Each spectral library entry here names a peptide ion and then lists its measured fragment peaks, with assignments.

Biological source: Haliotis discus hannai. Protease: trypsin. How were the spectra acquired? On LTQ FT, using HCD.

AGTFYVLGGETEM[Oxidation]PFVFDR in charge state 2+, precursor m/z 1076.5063
    mz:120.081 int:72 [imm. F]
    mz:136.076 int:51 [imm. Y]
    mz:138.055 int:31
    mz:158.092 int:13 [y1-NH3]
    mz:159.076 int:10
    mz:168.065 int:10
    mz:175.119 int:100 [y1]
    mz:184.108 int:10
    mz:186.076 int:7
    mz:203.117 int:12
    mz:204.086 int:20
    mz:212.103 int:45 [b3-H2O]
    mz:217.133 int:11
    mz:221.128 int:17
    mz:228.134 int:8 [int LGG]
    mz:230.113 int:32 [b3]
    mz:230.170 int:52
    mz:231.112 int:11
    mz:235.108 int:10
    mz:235.144 int:32
    mz:245.128 int:20
    mz:247.107 int:12
    mz:248.181 int:18
    mz:249.123 int:20
    mz:260.139 int:10
    mz:263.139 int:22
    mz:266.149 int:13
    mz:273.119 int:8 [y2-NH3]
    mz:283.144 int:45
    mz:284.160 int:14
    mz:288.134 int:31 [int GTF-H2O]
    mz:290.146 int:15 [y2]
    mz:301.843 int:12
    mz:306.145 int:12 [int GTF]
    mz:311.139 int:64
    mz:311.170 int:10
    mz:314.149 int:15
    mz:325.186 int:7
    mz:330.144 int:16
    mz:331.176 int:44
    mz:332.160 int:9
    mz:337.154 int:8
    mz:337.190 int:11
    mz:339.170 int:10
    mz:344.196 int:12 [int PFV]
    mz:348.155 int:26
    mz:349.187 int:18 [a4]
    mz:359.171 int:42 [b4-H2O]
    mz:365.185 int:11
    mz:367.165 int:10
    mz:375.166 int:17
    mz:376.276 int:19
    mz:377.181 int:19 [b4]
    mz:382.175 int:6
    mz:385.223 int:10
    mz:393.176 int:7
    mz:394.176 int:17 [int TFY-H2O]
    mz:403.233 int:9
    mz:410.207 int:23 [int FYV]
    mz:412.186 int:11 [int TFY]
    mz:413.218 int:12
    mz:420.187 int:9 [y3-NH3]
    mz:423.203 int:9
    mz:427.233 int:9
    mz:429.213 int:8
    mz:431.229 int:13
    mz:437.214 int:46 [y3]
    mz:441.212 int:10
    mz:448.234 int:8
    mz:449.217 int:12
    mz:451.198 int:10
    mz:458.240 int:8
    mz:467.229 int:13
    mz:469.207 int:6 [int GTFY]
    mz:474.234 int:8
    mz:477.213 int:17
    mz:494.239 int:25
    mz:495.221 int:13
    mz:512.250 int:17 [a5]
    mz:522.234 int:39 [b5-H2O]
    mz:536.283 int:16 [y4]
    mz:540.244 int:15 [b5]
    mz:550.264 int:11
    mz:593.308 int:10
    mz:621.302 int:23 [b6-H2O]
    mz:683.348 int:8 [y5]
    mz:763.375 int:10 [y6-NH3]
    mz:778.388 int:19
    mz:780.403 int:61 [y6]
    mz:863.439 int:38 [y7-CH4SO]
    mz:992.481 int:11 [y8-CH4SO]
    mz:1093.530 int:28 [y9-CH4SO]
    mz:1222.572 int:6 [y10-CH4SO]
    mz:1279.594 int:26 [y11-CH4SO]
    mz:1336.616 int:76 [y12-CH4SO]
    mz:1400.615 int:7 [y12]
    mz:1401.616 int:7 [y12 iso1]
    mz:1449.700 int:54 [y13-CH4SO]
    mz:1548.771 int:13 [y14-CH4SO]
    mz:1549.772 int:18 [y14-CH4SO iso1]
Chance of being right: 0.99

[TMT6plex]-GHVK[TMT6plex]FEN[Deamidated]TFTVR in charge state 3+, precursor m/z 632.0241
    mz:120.081 int:12 [imm. F]
    mz:133.043 int:4
    mz:136.076 int:5
    mz:155.081 int:4
    mz:156.123 int:5
    mz:157.108 int:3 [y1-H2O]
    mz:158.092 int:10 [y1-NH3]
    mz:159.133 int:4
    mz:171.076 int:5
    mz:173.128 int:4
    mz:173.149 int:6
    mz:175.119 int:34 [y1]
    mz:176.160 int:8
    mz:183.149 int:3
    mz:186.153 int:5
    mz:188.159 int:10
    mz:201.123 int:5
    mz:216.236 int:13
    mz:229.166 int:4
    mz:230.170 int:100 [whole tag]
    mz:231.097 int:3
    mz:235.119 int:3
    mz:247.196 int:3
    mz:248.180 int:35
    mz:253.166 int:3
    mz:279.169 int:4
    mz:287.191 int:7 [b1]
    mz:301.204 int:3
    mz:303.222 int:4
    mz:312.178 int:6 [y5++]
    mz:330.270 int:3
    mz:331.218 int:9
    mz:335.149 int:9
    mz:338.194 int:4
    mz:346.707 int:53
    mz:354.715 int:4
    mz:359.212 int:5
    mz:365.238 int:3
    mz:376.275 int:39
    mz:378.229 int:3
    mz:386.260 int:3
    mz:396.255 int:3 [a2]
    mz:416.235 int:3
    mz:421.744 int:3
    mz:424.250 int:8 [b2]
    mz:432.265 int:4
    mz:440.792 int:4 [b4++]
    mz:460.260 int:23
    mz:472.295 int:3
    mz:473.328 int:5
    mz:495.323 int:3 [a3]
    mz:505.317 int:3
    mz:515.352 int:3
    mz:523.318 int:4 [b3]
    mz:531.334 int:6
    mz:534.281 int:6
    mz:535.282 int:6
    mz:537.291 int:7
    mz:559.329 int:26
    mz:571.365 int:7
    mz:578.847 int:5 [b6++]
    mz:579.321 int:3
    mz:587.853 int:3
    mz:611.823 int:4
    mz:623.350 int:22 [y5]
    mz:626.018 int:4 [precursor-H2O+++]
    mz:636.360 int:9 [b7++]
    mz:659.391 int:3
    mz:668.366 int:4
    mz:672.412 int:14
    mz:675.381 int:6
    mz:686.883 int:4 [b8++]
    mz:692.408 int:7
    mz:717.899 int:4
    mz:738.378 int:4 [y6]
    mz:755.450 int:6
    mz:768.897 int:7
    mz:773.462 int:6
    mz:782.423 int:3
    mz:785.435 int:3
    mz:790.406 int:4
    mz:824.468 int:3
    mz:842.483 int:7
    mz:859.955 int:4
    mz:860.490 int:6
    mz:861.447 int:3
    mz:868.464 int:14
    mz:868.965 int:20
    mz:904.450 int:6
    mz:921.475 int:5
    mz:1104.561 int:3
    mz:1107.596 int:3
    mz:1114.588 int:3
    mz:1116.594 int:3
    mz:1121.592 int:4
    mz:1202.645 int:7
    mz:1222.645 int:5
    mz:1335.723 int:3
    mz:1579.794 int:4
    mz:1583.822 int:4
Chance of being right: 0.99

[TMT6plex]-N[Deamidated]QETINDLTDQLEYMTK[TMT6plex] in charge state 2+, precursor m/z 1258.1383
    mz:136.076 int:1 [imm. Y]
    mz:138.055 int:2
    mz:173.150 int:3
    mz:175.119 int:1
    mz:175.156 int:1
    mz:176.159 int:4
    mz:186.153 int:2
    mz:188.159 int:5
    mz:204.087 int:2
    mz:229.166 int:2
    mz:230.170 int:45 [whole tag]
    mz:244.092 int:2 [int DQ]
    mz:247.177 int:1
    mz:247.196 int:2
    mz:248.180 int:16
    mz:273.212 int:21
    mz:299.191 int:1
    mz:301.847 int:1
    mz:313.243 int:1
    mz:343.160 int:2 [int IND]
    mz:343.254 int:1
    mz:344.193 int:4
    mz:345.140 int:1 [int TDQ]
    mz:345.197 int:100 [b1]
    mz:375.273 int:1
    mz:376.275 int:23 [y1]
    mz:444.209 int:1 [int TIND]
    mz:445.261 int:2 [a2]
    mz:459.312 int:1 [y2-H2O]
    mz:473.255 int:10 [b2]
    mz:476.320 int:1
    mz:477.323 int:22 [y2]
    mz:523.252 int:2
    mz:574.303 int:6 [a3]
    mz:579.795 int:1
    mz:602.297 int:12 [b3]
    mz:608.363 int:15 [y3]
    mz:630.319 int:2
    mz:659.320 int:3
    mz:675.350 int:4 [a4]
    mz:685.335 int:5 [b4-H2O]
    mz:703.345 int:14 [b4]
    mz:770.423 int:2
    mz:771.426 int:20 [y4]
    mz:788.434 int:5 [a5]
    mz:798.418 int:2 [b5-H2O]
    mz:816.429 int:9 [b5]
    mz:882.458 int:2 [y5-H2O]
    mz:900.469 int:11 [y5]
    mz:930.471 int:5 [b6]
    mz:1013.553 int:6 [y6]
    mz:1027.486 int:2 [b7-H2O]
    mz:1028.475 int:1 [b7-NH3]
    mz:1045.499 int:21 [b7]
    mz:1123.601 int:2 [y7-H2O]
    mz:1124.587 int:5 [y7-NH3]
    mz:1141.613 int:8 [y7]
    mz:1158.584 int:5 [b8]
    mz:1241.620 int:2 [b9-H2O]
    mz:1249.129 int:2 [precursor-H2O++]
    mz:1356.650 int:1 [b10-H2O]
    mz:1357.688 int:4 [y9]
    mz:1374.659 int:8 [b10]
    mz:1470.770 int:6 [y10]
    mz:1502.714 int:2 [b11]
    mz:1585.798 int:2 [y11]
    mz:1615.802 int:2 [b12]
    mz:1699.839 int:2 [y12]
    mz:1744.847 int:2 [b13]
    mz:2154.057 int:2 [y16-NH3]
    mz:2171.077 int:2 [y16]
    mz:2357.148 int:1
    mz:2358.140 int:3
Chance of being right: 0.99

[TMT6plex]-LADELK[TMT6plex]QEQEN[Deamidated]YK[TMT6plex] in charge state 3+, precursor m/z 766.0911
    mz:120.081 int:2
    mz:133.043 int:3
    mz:136.076 int:6 [imm. Y]
    mz:156.123 int:3
    mz:158.092 int:4
    mz:158.136 int:2
    mz:159.133 int:4
    mz:171.076 int:3
    mz:173.149 int:5
    mz:175.119 int:14
    mz:176.160 int:10
    mz:181.072 int:3
    mz:186.153 int:5
    mz:188.159 int:8
    mz:202.082 int:3
    mz:216.832 int:5
    mz:216.841 int:3
    mz:226.118 int:6
    mz:229.166 int:5
    mz:230.170 int:100 [whole tag]
    mz:242.113 int:3
    mz:248.180 int:18
    mz:251.150 int:3
    mz:261.123 int:3
    mz:294.155 int:3
    mz:313.243 int:3
    mz:315.259 int:12 [a1]
    mz:317.202 int:3
    mz:339.202 int:3
    mz:343.254 int:16 [b1]
    mz:359.212 int:3
    mz:365.238 int:6
    mz:376.275 int:36 [y1]
    mz:381.213 int:3
    mz:384.223 int:3
    mz:414.291 int:8 [b2]
    mz:448.255 int:4
    mz:462.257 int:3
    mz:463.307 int:10
    mz:466.265 int:3
    mz:473.328 int:5
    mz:477.233 int:3
    mz:489.277 int:17
    mz:489.358 int:3
    mz:490.252 int:8
    mz:529.318 int:30 [b3]
    mz:538.335 int:4
    mz:539.338 int:86 [y2]
    mz:543.738 int:3
    mz:564.854 int:7 [b6++]
    mz:590.407 int:3
    mz:603.337 int:6
    mz:608.359 int:4
    mz:614.885 int:3
    mz:615.813 int:4
    mz:616.315 int:4
    mz:628.883 int:6 [b7++]
    mz:654.365 int:17 [y3]
    mz:658.360 int:12 [b4]
    mz:674.777 int:2
    mz:679.406 int:4
    mz:693.404 int:10 [b8++]
    mz:713.673 int:3
    mz:735.370 int:3
    mz:745.696 int:5
    mz:746.030 int:9
    mz:757.433 int:7 [b9++]
    mz:759.701 int:5
    mz:760.089 int:4 [precursor-H2O+++]
    mz:760.417 int:7 [precursor-NH3+++]
    mz:763.366 int:6
    mz:771.446 int:6 [b5]
    mz:783.408 int:6 [y4]
    mz:788.472 int:3
    mz:806.480 int:3
    mz:807.958 int:3
    mz:819.956 int:4 [y9++]
    mz:821.955 int:6 [b10++]
    mz:830.962 int:6
    mz:879.469 int:23 [b11++]
    mz:884.478 int:5 [y10++]
    mz:911.467 int:4 [y5]
    mz:970.575 int:3
    mz:977.510 int:4 [y12++]
    mz:1034.552 int:3
    mz:1040.510 int:4 [y6]
    mz:1041.447 int:4
    mz:1042.460 int:7
    mz:1061.062 int:3
    mz:1065.490 int:2
    mz:1068.995 int:4
    mz:1069.571 int:7
    mz:1070.071 int:13
    mz:1243.536 int:2
    mz:1371.607 int:4
    mz:1372.605 int:12
    mz:1599.800 int:3
    mz:1600.806 int:5
    mz:1602.817 int:4
    mz:1982.021 int:2
Chance of being right: 0.99

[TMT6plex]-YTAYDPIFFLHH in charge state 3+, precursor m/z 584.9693
    mz:120.081 int:35 [imm. F]
    mz:136.076 int:71 [imm. Y]
    mz:142.050 int:3
    mz:156.077 int:60 [y1]
    mz:159.091 int:5
    mz:170.045 int:6
    mz:171.112 int:5
    mz:175.119 int:10
    mz:183.149 int:37 [int PI-CO]
    mz:185.092 int:6
    mz:188.159 int:4
    mz:196.060 int:5
    mz:207.112 int:10 [int AY-CO]
    mz:211.144 int:14 [int PI]
    mz:212.118 int:9
    mz:216.343 int:5
    mz:216.355 int:11
    mz:216.421 int:5
    mz:216.428 int:9
    mz:216.435 int:6
    mz:223.155 int:10 [int LH-CO]
    mz:230.170 int:47 [whole tag]
    mz:233.165 int:3 [int IF-CO]
    mz:234.123 int:4
    mz:235.107 int:12 [int AY]
    mz:239.102 int:9
    mz:240.113 int:3
    mz:247.130 int:3
    mz:248.181 int:6
    mz:251.150 int:13 [int LH]
    mz:258.098 int:4
    mz:261.159 int:8 [int IF]
    mz:262.070 int:4
    mz:263.102 int:5
    mz:267.097 int:3
    mz:267.149 int:10 [int FF-CO]
    mz:269.160 int:4
    mz:275.125 int:58 [y2-H2O]
    mz:279.097 int:15 [int YD]
    mz:293.135 int:20 [y2]
    mz:295.144 int:11 [int FF]
    mz:315.259 int:5
    mz:343.254 int:11
    mz:358.212 int:9 [int PIF]
    mz:358.228 int:5
    mz:362.170 int:4
    mz:365.238 int:12 [a1]
    mz:371.181 int:3
    mz:376.275 int:11
    mz:380.207 int:4
    mz:387.181 int:4
    mz:393.233 int:26 [b1]
    mz:398.218 int:15 [int FLH]
    mz:406.219 int:10 [y3]
    mz:408.228 int:8 [int IFF]
    mz:410.170 int:4
    mz:416.228 int:3
    mz:426.212 int:4
    mz:443.317 int:4
    mz:450.254 int:7
    mz:456.337 int:3
    mz:466.286 int:7 [a2]
    mz:471.312 int:32
    mz:476.270 int:8 [b2-H2O]
    mz:477.284 int:3
    mz:493.296 int:4
    mz:494.281 int:44 [b2]
    mz:505.280 int:7 [int PIFF]
    mz:517.292 int:14
    mz:521.291 int:8
    mz:537.323 int:15 [a3]
    mz:545.286 int:13 [int FFLH]
    mz:547.307 int:9 [b3-H2O]
    mz:553.289 int:10 [y4]
    mz:557.360 int:3
    mz:562.358 int:4
    mz:563.299 int:5
    mz:563.366 int:5
    mz:564.312 int:3
    mz:565.318 int:87 [b3]
    mz:616.349 int:5
    mz:677.450 int:3
    mz:700.349 int:15 [y5]
    mz:700.388 int:7 [a4]
    mz:727.427 int:3
    mz:728.380 int:24 [b4]
    mz:745.408 int:6
    mz:755.423 int:4 [int PIFFLH]
    mz:771.421 int:5
    mz:813.437 int:3 [y6]
    mz:823.456 int:3
    mz:825.395 int:4 [b5-H2O]
    mz:825.457 int:3
    mz:842.404 int:5
    mz:843.407 int:100 [b5]
    mz:902.543 int:7
    mz:910.490 int:3 [y7]
    mz:1009.578 int:5
    mz:1010.583 int:5
    mz:1012.589 int:4
Chance of being right: 0.99